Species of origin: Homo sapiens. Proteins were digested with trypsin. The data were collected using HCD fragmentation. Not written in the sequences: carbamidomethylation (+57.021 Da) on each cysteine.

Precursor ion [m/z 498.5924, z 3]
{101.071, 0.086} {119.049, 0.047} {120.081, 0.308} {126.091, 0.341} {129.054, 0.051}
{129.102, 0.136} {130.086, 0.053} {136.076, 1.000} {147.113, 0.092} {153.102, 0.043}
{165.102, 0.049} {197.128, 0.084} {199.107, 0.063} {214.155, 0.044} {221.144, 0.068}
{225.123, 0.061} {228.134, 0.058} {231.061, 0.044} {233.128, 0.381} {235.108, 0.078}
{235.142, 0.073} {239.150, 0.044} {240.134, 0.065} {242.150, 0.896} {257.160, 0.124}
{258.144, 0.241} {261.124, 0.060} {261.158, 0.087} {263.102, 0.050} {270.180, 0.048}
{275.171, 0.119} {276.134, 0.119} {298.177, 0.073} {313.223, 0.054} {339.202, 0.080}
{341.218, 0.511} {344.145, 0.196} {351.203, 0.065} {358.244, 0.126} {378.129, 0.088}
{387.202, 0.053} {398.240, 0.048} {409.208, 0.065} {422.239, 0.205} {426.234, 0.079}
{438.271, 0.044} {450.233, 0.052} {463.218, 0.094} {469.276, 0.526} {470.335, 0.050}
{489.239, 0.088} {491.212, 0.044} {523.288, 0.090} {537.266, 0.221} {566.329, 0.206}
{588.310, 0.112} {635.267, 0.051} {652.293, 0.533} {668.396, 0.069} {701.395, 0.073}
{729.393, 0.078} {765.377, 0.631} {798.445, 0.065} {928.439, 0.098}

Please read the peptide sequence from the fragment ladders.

Given a precursor m/z of 498.5924 and a charge of 3+, the neutral mass equals 1492.755 Da.

Reading the y ions from the C-terminus, with water plus a proton (19.018) as the start:
y1 147.113: +128.095 = K
y2 275.171: +128.058 = Q
y3 422.239: +147.068 = F
y4 537.266: +115.027 = D
y5 652.293: +115.027 = D
y6 765.377: +113.084 = L/I
y7 928.439: +163.062 = Y
The whole peptide (MH+) lies 565.32 above the last y ion, matching a gap of unknown composition

From a start of one proton (1.007), the b ions read from the N-terminal end:
b2 242.150: +241.143 = a gap consistent with L/I + Q
b3 341.218: +99.068 = V
b4 469.276: +128.058 = Q
b5 566.329: +97.053 = P
b6 729.393: +163.064 = Y

Putting the steps together: <241.143>VQPYLDDFQK. This is not a full sequence. L stands for leucine or isoleucine, which have the same mass.

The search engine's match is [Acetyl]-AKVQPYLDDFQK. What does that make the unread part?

241.143: [Acetyl]-AK, 241.143 by calculation
Calculated mass 1492.756 Da; observed 1492.755 Da.

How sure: 0.99
Ions assigned: immonium Q = 101.071 | immonium F = 120.081 | y1-H2O = 129.102 | y1-NH3 = 130.086 | immonium Y = 136.076 | y1 = 147.113 | a2 = 214.155 | b2-NH3 = 225.123 | int VQ = 228.134 | int DD = 231.061 | int PY-CO = 233.128 | int DF-CO = 235.108 | b4^2 = 235.142 | b2 = 242.150 | y2-H2O = 257.160 | y2-NH3 = 258.144 | int PY = 261.124 | int DF = 263.102 | y2 = 275.171 | int FQ = 276.134 | a3 = 313.223 | b3 = 341.218 | int LDD = 344.145 | int DDF = 378.129 | y3 = 422.239 | b4 = 469.276 | int LDDF = 491.212 | y4 = 537.266 | b5 = 566.329 | y5-NH3 = 635.267 | y5 = 652.293 | a6 = 701.395 | b6 = 729.393 | y6 = 765.377 | y7 = 928.439